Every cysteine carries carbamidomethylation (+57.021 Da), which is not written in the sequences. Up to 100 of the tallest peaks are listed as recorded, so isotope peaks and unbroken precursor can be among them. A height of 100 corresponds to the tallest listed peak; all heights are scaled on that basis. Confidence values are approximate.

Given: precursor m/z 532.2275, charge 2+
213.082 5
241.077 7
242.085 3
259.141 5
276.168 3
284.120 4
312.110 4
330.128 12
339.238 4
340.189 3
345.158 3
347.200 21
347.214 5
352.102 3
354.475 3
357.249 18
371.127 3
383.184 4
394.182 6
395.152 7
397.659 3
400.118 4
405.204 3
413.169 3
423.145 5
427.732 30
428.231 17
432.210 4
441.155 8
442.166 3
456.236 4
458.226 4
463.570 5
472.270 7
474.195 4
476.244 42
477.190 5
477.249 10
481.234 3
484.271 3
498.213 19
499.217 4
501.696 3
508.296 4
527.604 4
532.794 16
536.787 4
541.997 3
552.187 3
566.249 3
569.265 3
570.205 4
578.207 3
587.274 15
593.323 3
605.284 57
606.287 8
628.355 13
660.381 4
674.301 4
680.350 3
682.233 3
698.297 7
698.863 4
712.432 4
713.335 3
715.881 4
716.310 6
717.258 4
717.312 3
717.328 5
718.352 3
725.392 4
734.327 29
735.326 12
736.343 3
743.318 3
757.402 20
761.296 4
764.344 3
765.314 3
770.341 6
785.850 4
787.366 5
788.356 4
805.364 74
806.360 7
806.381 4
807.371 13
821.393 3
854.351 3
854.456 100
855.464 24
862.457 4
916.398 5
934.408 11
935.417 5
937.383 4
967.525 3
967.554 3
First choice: EEAEEEATR
Confidence: confident, 99%
Error: -5.7 ppm
Share of listed intensity explained: 38%
Source protein: Myosin-10 (MYH10, P35580)
Taxon: Homo sapiens
Peptide ends: one end was not made by the enzyme
Residues the ladder does not order: T8-R9
Labelled peaks: 259.141 y2-NH3, 276.168 y2, 330.128 b3, 347.200 y3, 394.182 y7-H2O++, 441.155 b4-H2O, 476.244 y4, 477.249 y4 M+1, 570.205 b5-H2O, 587.274 y5-H2O, 605.284 y5, 606.287 y5 M+1, 717.258 b6, 734.327 y6, 735.326 y6 M+1, 805.364 y7, 916.398 y8-H2O, 934.408 y8, 935.417 y8 M+1

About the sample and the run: The specimen is from Homo sapiens. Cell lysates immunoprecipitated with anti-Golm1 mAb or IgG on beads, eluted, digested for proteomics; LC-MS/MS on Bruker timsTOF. Enzyme used for proteolysis: trypsin. Which instrument? Bruker Daltonics timsTOF series.